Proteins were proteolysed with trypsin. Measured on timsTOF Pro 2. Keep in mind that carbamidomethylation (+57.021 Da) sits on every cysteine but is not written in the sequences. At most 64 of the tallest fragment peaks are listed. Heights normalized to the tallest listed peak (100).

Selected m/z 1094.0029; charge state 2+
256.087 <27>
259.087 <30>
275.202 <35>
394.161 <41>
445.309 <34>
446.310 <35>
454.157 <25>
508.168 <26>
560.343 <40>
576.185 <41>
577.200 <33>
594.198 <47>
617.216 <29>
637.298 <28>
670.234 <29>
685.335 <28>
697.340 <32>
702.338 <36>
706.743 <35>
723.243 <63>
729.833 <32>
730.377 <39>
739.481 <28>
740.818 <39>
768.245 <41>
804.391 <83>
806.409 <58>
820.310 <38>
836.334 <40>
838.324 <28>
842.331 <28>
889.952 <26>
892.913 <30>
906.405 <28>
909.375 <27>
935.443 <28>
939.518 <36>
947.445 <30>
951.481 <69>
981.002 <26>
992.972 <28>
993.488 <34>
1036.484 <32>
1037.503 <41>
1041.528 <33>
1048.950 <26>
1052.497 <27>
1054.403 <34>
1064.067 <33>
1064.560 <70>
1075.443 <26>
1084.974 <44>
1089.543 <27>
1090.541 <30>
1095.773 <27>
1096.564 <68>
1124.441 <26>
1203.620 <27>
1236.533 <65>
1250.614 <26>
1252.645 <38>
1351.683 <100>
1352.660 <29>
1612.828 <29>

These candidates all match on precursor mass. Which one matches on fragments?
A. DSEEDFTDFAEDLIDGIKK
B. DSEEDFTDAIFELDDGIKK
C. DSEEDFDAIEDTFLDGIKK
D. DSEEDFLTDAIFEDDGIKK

Choice D (DSEEDFLTDAIFEDDGIKK).

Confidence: almost certain, 99%
Fragment matches:
y4 445.309
y5 +D 560.343
y8 +FED 951.481
y9 +I 1064.560
y11 +DA 1250.614
y12 +T 1351.683
y14²⁺ +FL 806.409
y17²⁺ +EED 992.972
y18²⁺ +S 1036.484
b5 576.185
b6 +F 723.243
b7 +L 836.334
b11 1236.533